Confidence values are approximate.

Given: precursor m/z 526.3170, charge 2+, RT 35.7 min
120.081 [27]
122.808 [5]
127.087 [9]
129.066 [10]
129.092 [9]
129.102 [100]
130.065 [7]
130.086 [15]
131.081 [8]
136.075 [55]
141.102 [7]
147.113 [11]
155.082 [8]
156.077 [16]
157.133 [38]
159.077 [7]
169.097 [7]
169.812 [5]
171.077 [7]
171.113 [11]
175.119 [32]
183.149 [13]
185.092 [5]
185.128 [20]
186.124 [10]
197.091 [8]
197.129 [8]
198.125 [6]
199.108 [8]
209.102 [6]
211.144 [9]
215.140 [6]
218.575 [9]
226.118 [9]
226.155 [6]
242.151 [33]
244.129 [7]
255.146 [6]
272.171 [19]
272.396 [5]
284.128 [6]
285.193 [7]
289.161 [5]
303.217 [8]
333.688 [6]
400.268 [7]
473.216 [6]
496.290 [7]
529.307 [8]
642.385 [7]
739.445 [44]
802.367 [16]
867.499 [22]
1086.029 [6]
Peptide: ALGAPIERPK [almost certain, 99%]
Mods: none | Calculated mass: 1050.6186 Da | Precursor error: +0.8 ppm | Explained intensity: 44% | Bond coverage: 7 of 9 | Precursor neutral mass: 1050.619 Da
Peak annotations: 129.102 y1-H2O; 739.445 y6; 157.133 a2; 242.151 b3; 867.499 y8; 185.128 b2; 130.086 y1-NH3; 147.113 y1; 226.118 int GAP; 529.307 y4; 400.268 y3; 642.385 y5; 496.290 int PIER; 226.155 y2-H2O

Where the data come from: Proteins were proteolysed with trypsin. Analysis was carried out on Q Exactive HF.